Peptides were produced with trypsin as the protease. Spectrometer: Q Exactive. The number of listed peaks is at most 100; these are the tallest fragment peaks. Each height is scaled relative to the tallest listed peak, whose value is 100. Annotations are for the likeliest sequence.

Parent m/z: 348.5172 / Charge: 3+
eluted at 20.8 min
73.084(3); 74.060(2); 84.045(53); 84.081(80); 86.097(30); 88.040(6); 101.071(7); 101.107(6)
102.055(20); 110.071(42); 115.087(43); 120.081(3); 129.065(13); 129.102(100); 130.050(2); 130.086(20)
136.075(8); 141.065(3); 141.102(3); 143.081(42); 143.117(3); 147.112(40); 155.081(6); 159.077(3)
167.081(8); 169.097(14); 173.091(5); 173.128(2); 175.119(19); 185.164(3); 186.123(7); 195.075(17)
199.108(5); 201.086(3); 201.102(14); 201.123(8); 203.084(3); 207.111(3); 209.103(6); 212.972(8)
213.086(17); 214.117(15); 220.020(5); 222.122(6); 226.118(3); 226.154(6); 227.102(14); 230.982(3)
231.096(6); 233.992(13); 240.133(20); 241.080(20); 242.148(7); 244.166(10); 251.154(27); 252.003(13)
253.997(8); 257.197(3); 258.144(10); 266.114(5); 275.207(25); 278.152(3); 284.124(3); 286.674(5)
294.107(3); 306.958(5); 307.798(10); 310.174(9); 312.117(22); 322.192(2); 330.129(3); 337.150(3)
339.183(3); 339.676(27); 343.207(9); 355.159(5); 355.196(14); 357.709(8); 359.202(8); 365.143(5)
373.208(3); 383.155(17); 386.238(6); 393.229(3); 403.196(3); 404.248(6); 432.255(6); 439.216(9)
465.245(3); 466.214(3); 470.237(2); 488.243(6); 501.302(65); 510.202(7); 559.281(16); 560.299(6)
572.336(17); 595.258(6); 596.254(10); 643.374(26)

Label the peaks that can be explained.
147.112,y1 +K
74.060,y1++
275.207,y2 +K
404.248,y3 +E
501.302,y4 +P
251.154,y4++
572.336,y5 +A
286.674,y5++
643.374,y6 +A
322.192,y6++
357.709,y7++ +A
393.229,y8++ +A
330.129,b3 +EEA
129.102,y1-H2O
130.086,y1-NH3
257.197,y2-H2O
386.238,y3-H2O
242.148,y4-H2O++
241.080,b2-H2O
312.117,b3-H2O
383.155,b4-H2O
102.055,a1
231.096,a2
214.117,internal AAA
240.133,internal AAP
355.196,internal PEK
84.045,imm. E-H2O
84.081,imm. K-NH3
101.107,imm. K

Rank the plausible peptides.
EEAAAAPEKK, firm, 99%

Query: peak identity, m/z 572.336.
m/z 572.336 is y5: the last 5 residues (APEKK), charge 1+.

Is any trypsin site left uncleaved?
1, after K9.

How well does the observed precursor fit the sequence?
Theory gives m/z 348.5171; the error is then +0.3 ppm.

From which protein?
Neurofilament heavy polypeptide (NEFH, A0A5F7ZGF5, Macaca mulatta), residues 943 to 952 (not unique: other genes encoding it, 1).